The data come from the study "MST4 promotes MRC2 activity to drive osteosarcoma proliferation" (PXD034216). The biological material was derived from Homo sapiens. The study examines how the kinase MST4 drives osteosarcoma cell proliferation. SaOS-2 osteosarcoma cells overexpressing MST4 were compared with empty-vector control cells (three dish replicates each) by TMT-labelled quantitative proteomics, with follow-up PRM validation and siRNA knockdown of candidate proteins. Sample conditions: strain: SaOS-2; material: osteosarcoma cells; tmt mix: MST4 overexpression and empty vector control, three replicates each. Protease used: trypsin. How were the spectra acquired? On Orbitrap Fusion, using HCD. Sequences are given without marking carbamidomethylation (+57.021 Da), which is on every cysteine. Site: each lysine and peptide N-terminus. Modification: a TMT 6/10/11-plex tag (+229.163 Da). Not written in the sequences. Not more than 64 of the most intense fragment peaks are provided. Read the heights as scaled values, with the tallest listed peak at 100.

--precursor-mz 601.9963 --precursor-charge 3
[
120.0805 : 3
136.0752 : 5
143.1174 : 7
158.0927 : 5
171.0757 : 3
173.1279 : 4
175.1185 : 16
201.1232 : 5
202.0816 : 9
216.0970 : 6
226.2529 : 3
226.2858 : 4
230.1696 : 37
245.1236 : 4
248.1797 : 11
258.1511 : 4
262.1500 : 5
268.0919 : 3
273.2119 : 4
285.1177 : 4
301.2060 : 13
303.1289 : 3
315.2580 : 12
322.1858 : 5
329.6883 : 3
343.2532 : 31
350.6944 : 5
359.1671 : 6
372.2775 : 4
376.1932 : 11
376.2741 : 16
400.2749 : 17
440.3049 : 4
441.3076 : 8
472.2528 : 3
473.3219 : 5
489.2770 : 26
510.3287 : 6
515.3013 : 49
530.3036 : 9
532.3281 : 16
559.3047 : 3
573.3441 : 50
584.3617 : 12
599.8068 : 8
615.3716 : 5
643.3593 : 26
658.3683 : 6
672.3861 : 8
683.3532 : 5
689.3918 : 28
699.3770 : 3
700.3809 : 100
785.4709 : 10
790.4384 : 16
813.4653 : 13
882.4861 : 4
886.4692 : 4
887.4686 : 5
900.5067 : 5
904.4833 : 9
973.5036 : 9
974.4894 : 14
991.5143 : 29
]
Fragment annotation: y1-17 158.0927, int. IS-28 173.1279, y1 175.1185, int. IS 201.1232, int. SN 202.0816, int. NT 216.0970, cleaved tag 230.1696, y2-17 245.1236, y2 262.1500, a1 273.2119, int. SNT-18 285.1177, b1 301.2060, int. SNT 303.1289, y3-17 359.1671, a2 372.2775, y3 376.1932, b2 400.2749, y4-17 472.2528, y4 489.2770, b3 515.3013, b4 643.3593, a5 672.3861, b5-17 683.3532, y6 689.3918, b5 700.3809, a6 785.4709, y7 790.4384, b6 813.4653, b7-18 882.4861, y8-18 886.4692, y8 904.4833, y9-18 973.5036, y9-17 974.4894, y9 991.5143
Suggested sequence: AVDQGISNTSLLNSR
Match probability: 0.99
Modified residues: only the fixed ones
Formula: C72[13C]4H131N22[15N]O27
Precursor error: -1.0 ppm
Backbone bonds with an ion: 13 of 14
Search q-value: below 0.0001
Observed mass: 1802.967 Da